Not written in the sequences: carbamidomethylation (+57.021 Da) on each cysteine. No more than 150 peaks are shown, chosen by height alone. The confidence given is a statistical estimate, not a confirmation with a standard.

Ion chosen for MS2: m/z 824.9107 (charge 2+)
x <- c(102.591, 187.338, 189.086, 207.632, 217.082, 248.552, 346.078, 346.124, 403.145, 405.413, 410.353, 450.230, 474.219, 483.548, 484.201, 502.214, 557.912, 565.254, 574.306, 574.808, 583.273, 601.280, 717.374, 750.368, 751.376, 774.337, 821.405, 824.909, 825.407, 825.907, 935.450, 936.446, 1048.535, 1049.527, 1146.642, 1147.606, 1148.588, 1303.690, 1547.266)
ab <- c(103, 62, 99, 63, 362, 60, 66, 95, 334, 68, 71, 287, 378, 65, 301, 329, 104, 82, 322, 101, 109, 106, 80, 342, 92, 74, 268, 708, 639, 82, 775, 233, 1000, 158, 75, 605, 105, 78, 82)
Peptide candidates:
#1 SEEGVVINAGKDSTSR (0.99)
Mods: none | Calculated monoisotopic mass: 1647.8064 Da | Matched intensity: 86% | Taxon: Homo sapiens | Precursor neutral mass: 1647.807 Da | Stretches of unproven order: S1-E2, G10-K11, S13-R16
Matched peaks:
- a2, 189.086
- b2, 217.082
- b3, 346.124
- b4, 403.145
- y4, 450.230
- a5, 474.219
- b5-H2O, 484.201
- b5, 502.214
- y5, 565.254
- y11²⁺, 574.306
- y11²⁺+i, 574.808
- b6-H2O, 583.273
- b6, 601.280
- y7, 750.368
- y7+i, 751.376
- y8, 821.405
- prec²⁺, 824.909
- prec²⁺+i, 825.407
- prec²⁺+2i, 825.907
- y9, 935.450
- y9+i, 936.446
- y10, 1048.535
- y11, 1147.606
- y13, 1303.690

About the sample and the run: The sample was obtained from Homo sapiens. Conditions of this sample: material: ejaculated spermatozoa. The data were collected using HCD fragmentation.